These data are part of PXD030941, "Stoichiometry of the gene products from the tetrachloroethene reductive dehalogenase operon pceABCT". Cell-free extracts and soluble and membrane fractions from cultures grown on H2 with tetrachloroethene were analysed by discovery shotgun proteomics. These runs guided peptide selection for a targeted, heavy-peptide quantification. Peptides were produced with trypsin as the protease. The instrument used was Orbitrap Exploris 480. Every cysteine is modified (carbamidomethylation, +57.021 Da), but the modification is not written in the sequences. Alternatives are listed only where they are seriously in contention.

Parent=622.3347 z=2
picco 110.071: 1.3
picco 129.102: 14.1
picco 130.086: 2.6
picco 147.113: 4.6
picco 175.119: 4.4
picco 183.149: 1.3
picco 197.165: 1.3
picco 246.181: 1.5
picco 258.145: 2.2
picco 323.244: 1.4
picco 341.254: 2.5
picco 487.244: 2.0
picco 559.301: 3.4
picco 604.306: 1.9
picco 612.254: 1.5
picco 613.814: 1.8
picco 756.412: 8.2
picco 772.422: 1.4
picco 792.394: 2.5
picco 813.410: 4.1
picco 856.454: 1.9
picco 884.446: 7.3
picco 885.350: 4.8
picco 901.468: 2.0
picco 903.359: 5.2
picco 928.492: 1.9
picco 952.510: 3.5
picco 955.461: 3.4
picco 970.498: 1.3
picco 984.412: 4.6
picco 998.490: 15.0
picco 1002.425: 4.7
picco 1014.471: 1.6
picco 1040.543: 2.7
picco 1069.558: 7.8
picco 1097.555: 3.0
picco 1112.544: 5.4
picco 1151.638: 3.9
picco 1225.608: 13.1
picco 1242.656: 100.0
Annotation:
  147.11 y1 +K
  246.18 y2 +V
  813.41 b7
  884.45 b8 +A
  998.49 b9 +N
  1097.56 b10 +V
  129.10 y1-H2O
  130.09 y1-NH3
  1069.56 y10-H2O
  856.45 a8
  970.50 a9
Plausible peptides: {"RLVEEEGANVK": "good"}
PTMs: none
Chemical formula: C52H90N16O19
Mass error: -1.6 ppm
Matched intensity: 25%
Cleavages seen: 4 of 10
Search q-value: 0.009
Observed mass: 1242.655 Da
Likely interfering peptide: LCGRPHAYIR [z=2] - y1 175.12, b4 487.24, y6 756.41, b7 792.39, b8 955.46